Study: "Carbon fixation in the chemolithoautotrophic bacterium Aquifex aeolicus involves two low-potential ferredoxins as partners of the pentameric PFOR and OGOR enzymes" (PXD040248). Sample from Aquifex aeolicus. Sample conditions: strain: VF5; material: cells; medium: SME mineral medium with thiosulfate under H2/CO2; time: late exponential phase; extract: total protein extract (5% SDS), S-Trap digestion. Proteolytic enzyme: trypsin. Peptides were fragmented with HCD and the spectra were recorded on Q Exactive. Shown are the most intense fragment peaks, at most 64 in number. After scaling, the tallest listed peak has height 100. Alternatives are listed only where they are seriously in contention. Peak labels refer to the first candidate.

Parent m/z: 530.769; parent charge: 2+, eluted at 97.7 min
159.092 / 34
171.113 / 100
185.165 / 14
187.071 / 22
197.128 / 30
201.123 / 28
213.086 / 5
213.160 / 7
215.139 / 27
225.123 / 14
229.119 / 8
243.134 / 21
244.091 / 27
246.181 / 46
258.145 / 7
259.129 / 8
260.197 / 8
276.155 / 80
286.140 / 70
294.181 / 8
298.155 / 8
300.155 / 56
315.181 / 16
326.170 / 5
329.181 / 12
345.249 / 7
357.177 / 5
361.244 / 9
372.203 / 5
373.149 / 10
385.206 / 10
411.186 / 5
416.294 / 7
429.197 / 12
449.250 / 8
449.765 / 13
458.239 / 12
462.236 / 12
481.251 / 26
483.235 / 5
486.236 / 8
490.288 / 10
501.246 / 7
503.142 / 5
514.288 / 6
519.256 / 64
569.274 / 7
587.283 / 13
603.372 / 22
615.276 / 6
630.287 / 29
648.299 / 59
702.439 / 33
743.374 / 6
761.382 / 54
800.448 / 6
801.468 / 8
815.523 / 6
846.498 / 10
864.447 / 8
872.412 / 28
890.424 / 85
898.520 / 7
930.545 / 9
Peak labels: 276.155 = y2+, 462.236 = y3+, 519.256 = y4+, 648.299 = y5+, 761.382 = y6+, 890.424 = y7+, 171.113 = b2+, 300.155 = b3+, 258.145 = y2-H2O+, 259.129 = y2-NH3+, 501.246 = y4-H2O+, 630.287 = y5-H2O+, 743.374 = y6-H2O+, 872.412 = y7-H2O+, 187.071 = internal-EG, 215.139 = internal-IE-CO, 225.123 = internal-IE-H2O, 243.134 = internal-IE, 315.181 = internal-WK, 372.203 = internal-GWK, 373.149 = internal-EGW, 429.197 = internal-EIEG, 486.236 = internal-IEGW, 159.092 = immonium W
Assignment: GIEIEGWKE
Chance of being right: 99%
Modified residues: none
Chemical formula: C48H73N11O16
Calculated mass: 1059.5237 Da
Share of listed intensity explained: 59%
Cleavages seen: 6 of 8
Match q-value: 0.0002
Protein's organism: Aquifex aeolicus
Termini: one end was not made by the enzyme
Order not shown by the fragments: G1-I2, K8-E9